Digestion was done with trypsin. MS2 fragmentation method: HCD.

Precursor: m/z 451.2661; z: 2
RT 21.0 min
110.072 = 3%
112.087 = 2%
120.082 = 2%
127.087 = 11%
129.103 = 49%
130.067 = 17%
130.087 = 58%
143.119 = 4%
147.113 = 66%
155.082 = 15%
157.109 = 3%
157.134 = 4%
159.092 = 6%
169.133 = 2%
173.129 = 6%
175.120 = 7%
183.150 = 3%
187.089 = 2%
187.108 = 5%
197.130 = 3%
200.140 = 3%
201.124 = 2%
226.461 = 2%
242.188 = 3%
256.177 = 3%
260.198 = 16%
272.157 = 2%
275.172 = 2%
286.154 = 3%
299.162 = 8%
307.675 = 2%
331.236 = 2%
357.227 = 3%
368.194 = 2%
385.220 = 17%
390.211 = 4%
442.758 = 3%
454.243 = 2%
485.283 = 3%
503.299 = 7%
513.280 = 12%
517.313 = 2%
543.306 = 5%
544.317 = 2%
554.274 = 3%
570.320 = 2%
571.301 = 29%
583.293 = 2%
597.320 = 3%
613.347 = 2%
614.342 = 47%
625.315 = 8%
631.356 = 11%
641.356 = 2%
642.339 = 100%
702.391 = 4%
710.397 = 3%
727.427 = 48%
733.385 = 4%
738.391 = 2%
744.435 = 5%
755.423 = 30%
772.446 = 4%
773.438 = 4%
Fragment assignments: 112.087 -> imm. R-NH3, 129.103 -> y1-H2O, 130.087 -> y1-NH3, 147.113 -> y1, 159.092 -> imm. W, 242.188 -> y2-H2O, 256.177 -> b2, 260.198 -> y2, 286.154 -> b4 2+, 331.236 -> y3, 357.227 -> a3, 368.194 -> b3-NH3, 385.220 -> b3, 442.758 -> parent-NH3 2+, 517.313 -> y4, 543.306 -> a4, 554.274 -> b4-NH3, 571.301 -> b4, 614.342 -> a5, 625.315 -> b5-NH3, 642.339 -> b5, 727.427 -> a6, 738.391 -> b6-NH3, 755.423 -> b6
Shortlist:
- RVEWALK (0.95)
PTMs: none | Elemental formula: C42H68N12O10 | Monoisotopic mass: 900.5181 Da | Precursor mass error: -0.5 ppm | Intensity explained: 73% | Bonds covered: 5 of 6 | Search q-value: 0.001 | Residues whose order the peaks leave open: R1-V2